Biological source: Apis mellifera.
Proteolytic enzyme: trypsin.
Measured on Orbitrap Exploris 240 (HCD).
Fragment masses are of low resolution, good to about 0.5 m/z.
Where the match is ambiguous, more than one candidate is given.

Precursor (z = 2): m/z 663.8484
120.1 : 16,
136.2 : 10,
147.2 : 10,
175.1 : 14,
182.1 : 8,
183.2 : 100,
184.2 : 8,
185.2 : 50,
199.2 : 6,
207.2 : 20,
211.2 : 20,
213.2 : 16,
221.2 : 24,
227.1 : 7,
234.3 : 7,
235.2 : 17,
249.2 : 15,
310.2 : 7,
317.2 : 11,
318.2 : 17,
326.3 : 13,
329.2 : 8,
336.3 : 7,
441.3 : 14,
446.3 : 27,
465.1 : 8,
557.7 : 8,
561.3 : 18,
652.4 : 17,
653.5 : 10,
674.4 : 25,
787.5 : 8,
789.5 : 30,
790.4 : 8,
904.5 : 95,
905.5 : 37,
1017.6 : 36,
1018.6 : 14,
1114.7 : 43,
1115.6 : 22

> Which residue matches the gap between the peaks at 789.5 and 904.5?
Difference 115.0, in line with aspartate (D) (residue mass 115.0).

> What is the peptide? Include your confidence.
IVPIDDLDEAAR, almost certain

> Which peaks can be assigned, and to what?
904.5 y8; 185.2 a2; 1114.7 y10; 905.5 y8 isotope; 1017.6 y9; 789.5 y7; 446.3 y4; 674.4 y6; 1115.6 y10 isotope; 561.3 y5; 213.2 b2; 1018.6 y9 isotope; 175.1 y1; 317.2 y3; 557.7 y10++; 790.4 y7 isotope; 310.2 b3

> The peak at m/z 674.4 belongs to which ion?
m/z 674.4 = y6; the last 6 residues (LDEAAR), charge 1+.

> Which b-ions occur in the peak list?
b2 and b3.

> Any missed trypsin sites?
Missed sites: 0.